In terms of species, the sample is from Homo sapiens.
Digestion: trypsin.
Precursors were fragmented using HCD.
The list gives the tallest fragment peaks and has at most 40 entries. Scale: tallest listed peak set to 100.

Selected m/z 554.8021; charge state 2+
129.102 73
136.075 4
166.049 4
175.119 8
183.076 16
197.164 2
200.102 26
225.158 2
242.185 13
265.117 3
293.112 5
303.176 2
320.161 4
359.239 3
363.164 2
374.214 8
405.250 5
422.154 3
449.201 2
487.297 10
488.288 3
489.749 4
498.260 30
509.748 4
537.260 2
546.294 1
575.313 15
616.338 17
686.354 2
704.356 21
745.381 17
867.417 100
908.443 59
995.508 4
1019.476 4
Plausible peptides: {"IKYESEIAR": "near certain, 99%"}
Modifications: none; Protein's organism: Homo sapiens; Order not shown by the fragments: S5-E6, I7-A8
Assigned peaks:
867.42,y7
498.26,y8^2+
704.36,y6
575.31,y5
242.19,b2
175.12,y1
405.25,b3
293.11,internal-YE
995.51,y8
136.08,Imm-Y
489.75,y8-17^2+
359.24,y3
265.12,internal-YE-28
225.16,b2-17
546.29,precursor-17^2+